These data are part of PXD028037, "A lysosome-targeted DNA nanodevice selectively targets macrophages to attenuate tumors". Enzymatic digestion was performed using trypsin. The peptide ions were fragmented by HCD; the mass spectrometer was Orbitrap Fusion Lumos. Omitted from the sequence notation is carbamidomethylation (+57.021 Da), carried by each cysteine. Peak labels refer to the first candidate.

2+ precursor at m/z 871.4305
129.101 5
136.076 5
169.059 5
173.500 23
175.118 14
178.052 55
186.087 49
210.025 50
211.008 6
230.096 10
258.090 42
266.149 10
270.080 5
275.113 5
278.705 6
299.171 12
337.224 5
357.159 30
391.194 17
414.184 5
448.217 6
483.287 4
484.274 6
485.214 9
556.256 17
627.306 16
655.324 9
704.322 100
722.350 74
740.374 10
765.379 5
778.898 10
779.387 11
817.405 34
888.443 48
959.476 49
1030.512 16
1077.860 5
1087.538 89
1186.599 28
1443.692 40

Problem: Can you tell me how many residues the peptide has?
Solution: Number of residues: 17.

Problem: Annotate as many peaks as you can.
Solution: 175.12 (y1), 391.19 (y3), 704.32 (y6), 817.41 (y7), 888.44 (y8), 959.48 (y9), 1030.51 (y10), 1087.54 (y11), 1186.60 (y12), 1443.69 (y14), 722.35 (y14++), 778.90 (y15++), 186.09 (b2), 299.17 (b3), 556.26 (b5), 655.32 (b6), 169.06 (b2-NH3), 765.38 (b8-H2O), 230.10 (PC-CO internal), 258.09 (PC internal), 357.16 (PCV internal), 414.18 (PCVG internal)

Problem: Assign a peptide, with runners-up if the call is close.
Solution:
* ANLPCVGAAALPTDSER, 0.99